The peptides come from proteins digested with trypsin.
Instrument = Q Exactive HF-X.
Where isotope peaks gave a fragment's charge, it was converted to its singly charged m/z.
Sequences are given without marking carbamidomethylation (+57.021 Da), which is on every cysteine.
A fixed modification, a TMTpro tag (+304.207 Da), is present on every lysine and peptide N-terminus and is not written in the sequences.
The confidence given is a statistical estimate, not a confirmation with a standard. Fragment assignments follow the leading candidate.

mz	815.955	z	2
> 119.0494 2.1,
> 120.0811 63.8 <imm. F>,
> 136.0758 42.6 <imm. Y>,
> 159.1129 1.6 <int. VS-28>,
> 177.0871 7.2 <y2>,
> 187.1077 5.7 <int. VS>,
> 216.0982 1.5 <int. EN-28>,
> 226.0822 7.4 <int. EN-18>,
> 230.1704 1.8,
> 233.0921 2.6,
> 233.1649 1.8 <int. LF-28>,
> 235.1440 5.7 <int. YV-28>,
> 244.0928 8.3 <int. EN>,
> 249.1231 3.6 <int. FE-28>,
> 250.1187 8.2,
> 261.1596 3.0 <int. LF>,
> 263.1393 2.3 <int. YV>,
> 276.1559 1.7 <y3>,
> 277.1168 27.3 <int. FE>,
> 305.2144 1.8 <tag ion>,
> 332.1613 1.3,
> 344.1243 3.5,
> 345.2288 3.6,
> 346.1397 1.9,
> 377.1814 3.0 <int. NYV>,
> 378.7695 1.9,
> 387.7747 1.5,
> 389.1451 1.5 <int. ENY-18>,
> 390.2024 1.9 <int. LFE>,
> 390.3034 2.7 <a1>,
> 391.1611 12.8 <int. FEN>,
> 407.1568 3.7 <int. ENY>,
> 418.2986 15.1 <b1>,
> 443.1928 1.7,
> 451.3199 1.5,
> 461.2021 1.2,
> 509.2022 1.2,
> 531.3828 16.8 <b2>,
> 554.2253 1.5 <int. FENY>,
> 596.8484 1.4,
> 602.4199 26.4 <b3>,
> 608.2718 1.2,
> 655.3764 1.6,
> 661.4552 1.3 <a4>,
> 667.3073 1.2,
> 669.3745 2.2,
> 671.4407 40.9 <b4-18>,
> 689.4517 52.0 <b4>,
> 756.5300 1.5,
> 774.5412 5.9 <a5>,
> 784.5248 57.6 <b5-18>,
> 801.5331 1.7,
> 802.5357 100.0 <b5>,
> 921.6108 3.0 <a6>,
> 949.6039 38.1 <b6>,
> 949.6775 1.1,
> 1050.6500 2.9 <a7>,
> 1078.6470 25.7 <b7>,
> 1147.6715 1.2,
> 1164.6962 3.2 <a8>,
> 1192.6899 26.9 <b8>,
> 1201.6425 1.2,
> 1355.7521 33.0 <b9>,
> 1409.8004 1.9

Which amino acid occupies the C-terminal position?
A = alanine.

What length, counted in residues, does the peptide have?
Length: 12 residues.

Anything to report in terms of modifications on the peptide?
No, none.

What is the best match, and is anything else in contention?
LLASLFENYVSA
Match confidence: 0.99

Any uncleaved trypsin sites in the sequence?
Zero missed sites.

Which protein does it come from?
Myosin heavy chain, cardiac muscle isoform isoform X3 (LOC103050634, A0A9F2QWV4), residues 706 to 717.

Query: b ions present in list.
b1, b2, b3, b4, b5, b6, b7, b8 and b9.

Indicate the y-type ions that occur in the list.
y2 and y3.